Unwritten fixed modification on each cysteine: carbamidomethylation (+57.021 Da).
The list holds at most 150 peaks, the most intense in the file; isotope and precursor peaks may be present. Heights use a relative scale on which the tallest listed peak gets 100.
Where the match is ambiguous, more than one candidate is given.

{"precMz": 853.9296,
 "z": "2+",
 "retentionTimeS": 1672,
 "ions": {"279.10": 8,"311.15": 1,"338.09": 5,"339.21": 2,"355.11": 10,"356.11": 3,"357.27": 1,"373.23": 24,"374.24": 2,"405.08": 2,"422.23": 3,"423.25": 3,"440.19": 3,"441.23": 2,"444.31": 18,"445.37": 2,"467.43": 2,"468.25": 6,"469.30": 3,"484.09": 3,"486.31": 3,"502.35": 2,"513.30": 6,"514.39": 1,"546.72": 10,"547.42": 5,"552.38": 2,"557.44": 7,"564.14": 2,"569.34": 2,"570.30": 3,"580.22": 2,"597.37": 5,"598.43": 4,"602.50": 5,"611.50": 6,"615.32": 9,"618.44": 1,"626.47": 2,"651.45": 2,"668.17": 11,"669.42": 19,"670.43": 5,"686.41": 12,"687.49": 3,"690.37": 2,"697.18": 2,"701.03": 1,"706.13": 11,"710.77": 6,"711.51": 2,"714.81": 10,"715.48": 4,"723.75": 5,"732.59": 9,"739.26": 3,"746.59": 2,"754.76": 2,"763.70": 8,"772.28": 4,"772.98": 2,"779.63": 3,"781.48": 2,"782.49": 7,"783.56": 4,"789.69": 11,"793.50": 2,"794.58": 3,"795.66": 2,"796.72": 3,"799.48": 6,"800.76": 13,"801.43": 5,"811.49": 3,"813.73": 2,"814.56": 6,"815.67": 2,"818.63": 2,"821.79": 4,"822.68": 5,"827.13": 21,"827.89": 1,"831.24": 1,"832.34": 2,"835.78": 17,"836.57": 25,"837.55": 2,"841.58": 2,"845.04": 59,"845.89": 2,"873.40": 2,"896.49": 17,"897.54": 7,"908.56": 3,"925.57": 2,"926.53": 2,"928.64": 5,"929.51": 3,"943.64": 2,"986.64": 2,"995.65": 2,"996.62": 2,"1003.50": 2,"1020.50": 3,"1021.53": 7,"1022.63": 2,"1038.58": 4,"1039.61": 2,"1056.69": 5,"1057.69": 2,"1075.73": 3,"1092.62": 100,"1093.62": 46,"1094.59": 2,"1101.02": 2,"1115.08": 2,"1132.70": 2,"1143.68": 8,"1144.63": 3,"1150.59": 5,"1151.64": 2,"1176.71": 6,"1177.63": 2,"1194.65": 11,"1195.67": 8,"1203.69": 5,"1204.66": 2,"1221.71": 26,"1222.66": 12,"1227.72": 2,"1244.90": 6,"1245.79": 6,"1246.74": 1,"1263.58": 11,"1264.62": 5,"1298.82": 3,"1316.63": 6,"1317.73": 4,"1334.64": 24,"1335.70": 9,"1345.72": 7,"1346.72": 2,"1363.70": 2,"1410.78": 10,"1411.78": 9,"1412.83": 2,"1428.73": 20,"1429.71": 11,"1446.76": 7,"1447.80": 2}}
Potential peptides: {"M(+15.99)ITTTSQEIELAPTR": 0.90}
Elemental formula: C71H123N19O27S
Mass error: -6.4 ppm
Species: Mycobacterium tuberculosis
Observed mass: 1705.845 Da
What each peak is: y3 373.23; y4 444.31; y5 557.44; y6 686.41; y7 799.48; y10 1143.68; y12 1345.72; y13 1446.76; b8 908.56; b9 1021.53; b10 1150.59; b11 1263.58; b12 1334.64; y6-NH3 669.42; y7-NH3 782.49; y9-H2O 1038.58; y11-NH3 1227.72; y13-H2O 1428.73; b9-H2O 1003.50; b12-H2O 1316.63; p-H2O^2+ 845.04; y3 isotope 374.24; y4 isotope 445.37; y6-NH3 isotope 670.43; y6 isotope 687.49; y7-NH3 isotope 783.56; b9 isotope 1022.63; y10 isotope 1144.63; b10 isotope 1151.64; b11 isotope 1264.62; b12 isotope 1335.70; y12 isotope 1346.72; y13 isotope 1447.80

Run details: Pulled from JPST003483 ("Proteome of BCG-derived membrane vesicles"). This sample is of Mycobacterium tuberculosis variant bovis BCG origin. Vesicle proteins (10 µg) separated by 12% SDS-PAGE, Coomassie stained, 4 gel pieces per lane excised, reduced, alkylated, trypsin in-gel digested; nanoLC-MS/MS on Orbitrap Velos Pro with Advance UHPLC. Sample conditions: strain: BCG; material: membrane vesicles; extract: SDS-PAGE in-gel tryptic digest. The protein sample was treated with trypsin for digestion. Acquisition was done on LTQ Orbitrap Velos Pro. Expect fragment mass errors of up to 0.5 m/z.